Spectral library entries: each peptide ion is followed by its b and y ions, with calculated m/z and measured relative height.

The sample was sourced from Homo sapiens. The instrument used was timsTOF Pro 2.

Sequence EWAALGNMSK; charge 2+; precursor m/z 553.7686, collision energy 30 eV
• 234.14 — 16 y2,
• 316.13 — 10 b2,
• 365.19 — 29 y3,
• 387.17 — 27 b3,
• 458.20 — 24 b4,
• 479.23 — 16 y4,
• 536.25 — 74 y5,
• 628.31 — 15 b6,
• 649.33 — 53 y6,
• 720.37 — 100 y7,
• 742.35 — 16 b7,
• 791.41 — 91 y8

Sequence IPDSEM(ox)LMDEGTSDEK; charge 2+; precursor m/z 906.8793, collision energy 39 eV
• 326.17 — 100 b3,
• 542.25 — 81 b5,
• 636.28 — 41 y6,
• 689.28 — 41 b6,
• 765.33 — 44 y7,
• 802.37 — 78 b7,
• 1011.39 — 38 y9,
• 1048.43 — 36 b9

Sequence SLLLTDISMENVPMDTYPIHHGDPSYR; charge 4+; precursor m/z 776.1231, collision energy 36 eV
• 314.21 — 77 b3,
• 416.19 — 38 y7 2+,
• 427.29 — 13 b4,
• 484.72 — 49 y8 2+,
• 522.27 — 100 y4,
• 589.79 — 92 y10 2+,
• 643.37 — 95 b6,
• 671.32 — 64 y11 2+,
• 694.32 — 14 y6,
• 721.84 — 46 y12 2+,
• 756.45 — 62 b7,
• 779.36 — 27 y13 2+,
• 831.37 — 29 y7,
• 843.48 — 13 b8,
• 844.88 — 33 y14 2+,
• 893.40 — 78 y15 2+,
• 974.52 — 33 b9,
• 1064.48 — 35 y18 2+,
• 1103.57 — 28 b10,
• 1130.00 — 55 y19 2+,
• 1173.52 — 29 y20 2+

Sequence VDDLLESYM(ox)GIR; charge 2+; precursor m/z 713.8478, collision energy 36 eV
• 215.10 — 37 b2,
• 288.20 — 38 y2,
• 330.13 — 100 b3,
• 345.22 — 32 y3,
• 443.21 — 98 b4,
• 492.26 — 33 y4,
• 556.30 — 33 b5,
• 655.32 — 27 y5,
• 685.34 — 30 b6,
• 742.36 — 77 y6,
• 871.40 — 44 y7,
• 984.48 — 48 y8,
• 1082.47 — 22 b9,
• 1097.57 — 51 y9,
• 1212.59 — 10 y10,
• 1327.62 — 20 y11

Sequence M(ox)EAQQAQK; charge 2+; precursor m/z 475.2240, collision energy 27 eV
• 275.17 — 66 y2,
• 277.09 — 50 b2,
• 348.12 — 25 b3,
• 474.27 — 55 y4,
• 476.18 — 25 b4,
• 602.33 — 100 y5,
• 604.24 — 66 b5,
• 673.36 — 59 y6,
• 802.41 — 82 y7

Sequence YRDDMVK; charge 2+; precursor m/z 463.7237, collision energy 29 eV
• 246.18 — 10 y2,
• 377.22 — 11 y3,
• 435.20 — 3 b3,
• 492.25 — 4 y4,
• 550.23 — 100 b4,
• 681.27 — 19 b5,
• 763.38 — 2 y6,
• 780.33 — 13 b6

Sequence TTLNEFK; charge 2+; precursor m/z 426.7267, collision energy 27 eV
• 294.18 — 67 y2,
• 423.22 — 51 y3,
• 537.27 — 53 y4,
• 650.35 — 100 y5,
• 751.40 — 22 y6

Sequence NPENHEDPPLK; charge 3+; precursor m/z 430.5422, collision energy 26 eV
• 227.65 — 11 y4 2+,
• 260.20 — 10 y2,
• 341.15 — 7 b3,
• 357.25 — 27 y3,
• 418.22 — 14 y7 2+,
• 418.66 — 15 b7 2+,
• 454.30 — 100 y4,
• 455.19 — 7 b4,
• 475.24 — 14 y8 2+,
• 539.76 — 16 y9 2+,
• 569.33 — 10 y5,
• 572.26 — 6 b10 2+,
• 588.29 — 12 y10 2+,
• 592.25 — 9 b5,
• 698.37 — 8 y6,
• 835.43 — 3 y7,
• 836.32 — 9 b7,
• 933.37 — 6 b8